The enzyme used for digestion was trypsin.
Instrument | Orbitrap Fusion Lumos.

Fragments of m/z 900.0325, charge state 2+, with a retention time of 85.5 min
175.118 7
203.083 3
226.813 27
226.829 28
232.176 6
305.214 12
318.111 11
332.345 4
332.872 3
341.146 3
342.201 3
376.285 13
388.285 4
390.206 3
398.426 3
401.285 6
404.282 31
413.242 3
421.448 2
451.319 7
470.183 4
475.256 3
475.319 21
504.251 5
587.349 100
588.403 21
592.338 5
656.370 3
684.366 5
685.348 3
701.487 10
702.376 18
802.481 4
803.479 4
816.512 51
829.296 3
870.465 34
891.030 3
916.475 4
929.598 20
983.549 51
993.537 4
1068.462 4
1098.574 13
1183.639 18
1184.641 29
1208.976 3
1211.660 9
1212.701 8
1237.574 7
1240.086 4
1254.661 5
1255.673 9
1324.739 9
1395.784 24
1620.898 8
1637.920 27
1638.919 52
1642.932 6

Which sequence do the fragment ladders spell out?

The precursor at m/z 900.0325 with charge 2+ has a neutral mass of 1798.050 Da.

Stepping through the y ions from the C-terminus, beginning from water plus a proton (19.018):
y1 175.118: +156.100 = R
y3 401.285: +226.167 = a gap consistent with L/I + L/I
y(n) 587.349: +186.064 = a gap (could be W, or A + D, or E + G, in either order)
y(n) 702.376: +115.027 = a gap consistent with D
y(n) 870.465: +168.089 = a gap (could be A + P, in either order)
y(n) 983.549: +113.084 = L/I
y(n) 1098.574: +115.025 = D
y(n) 1211.660: +113.086 = L/I
y(n) 1324.739: +113.079 = L/I
y(n) 1395.784: +71.045 = A
Between the last y ion and the whole peptide (MH+): 403.27 = V with the terminal +304.21

b series from the N-terminal end, starting value H+ (1.007):
b1 404.282: +403.275 = V with the terminal +304.21
b2 475.319: +71.037 = A
b3 588.403: +113.084 = L/I
b4 701.487: +113.084 = L/I
b5 816.512: +115.025 = D
b6 929.598: +113.086 = L/I
b(n) 1212.701: +283.103 = a gap (residues unknown)

Reading, N- to C-terminus: [TMTpro]-VALLDL{168.089}{115.027}{186.064}{226.167}R (unresolved stretches are given as masses). I and L are not distinguished.

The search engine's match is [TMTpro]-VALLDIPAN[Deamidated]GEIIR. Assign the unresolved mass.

168.089 = PA (calculated 168.090)
115.027 = N[Deamidated] (calculated 115.027)
186.064 = GE (calculated 186.064)
226.167 = II (calculated 226.168)
Calculated mass 1798.052 Da; observed 1798.050 Da.

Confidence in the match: 0.99
Peak labels: 175.118 -> y1, 305.214 -> cleaved tag, 341.146 -> internal PAN[Deamidated]G, 342.201 -> internal LLD, 376.285 -> a1, 401.285 -> y3, 404.282 -> b1, 475.319 -> b2, 587.349 -> y5, 588.403 -> b3, 684.366 -> y6-H2O, 685.348 -> y6-NH3, 701.487 -> b4, 702.376 -> y6, 816.512 -> b5, 870.465 -> y8, 891.030 -> precursor-H2O 2+, 929.598 -> b6, 983.549 -> y9, 1098.574 -> y10, 1211.660 -> y11, 1212.701 -> b9, 1324.739 -> y12, 1395.784 -> y13